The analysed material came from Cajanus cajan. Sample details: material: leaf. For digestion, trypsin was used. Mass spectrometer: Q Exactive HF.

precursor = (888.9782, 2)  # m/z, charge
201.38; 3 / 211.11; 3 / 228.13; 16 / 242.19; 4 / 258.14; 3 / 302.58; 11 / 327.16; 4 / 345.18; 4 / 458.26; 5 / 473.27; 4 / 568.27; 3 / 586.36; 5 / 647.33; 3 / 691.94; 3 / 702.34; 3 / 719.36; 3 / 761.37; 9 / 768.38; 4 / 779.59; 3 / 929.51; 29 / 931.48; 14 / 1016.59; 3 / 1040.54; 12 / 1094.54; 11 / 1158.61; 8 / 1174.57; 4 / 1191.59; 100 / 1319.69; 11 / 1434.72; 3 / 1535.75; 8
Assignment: IKTDKPYGINGGMNLR
Confidence in the match: almost certain, 99%
Alternative assignments: none
Modified residues: none
Molecular formula: C77H129N23O23S
Monoisotopic mass: 1775.9352 Da
Precursor error: +3.7 ppm
Cleavages seen: 8 of 15
Protein: Photosystem II 10 kDa polypeptide, chloroplastic (KK1_014449, A0A151SW65)
Location: 46-61
Organism: Cajanus cajan
Residues whose order the peaks leave open: I1-K2, G8-I9, G11-R16
Assigned peaks:
  647.33 y6
  761.37 y7
  931.48 y9
  1094.54 y10
  1191.59 y11
  1319.69 y12
  1434.72 y13
  1535.75 y14
  768.38 y14²⁺
  242.19 b2
  458.26 b4
  586.36 b5
  1016.59 b9
  1174.57 y11-NH3
  228.13 IN internal
  327.16 KTD-H2O internal
  345.18 KTD internal
  473.27 KTDK internal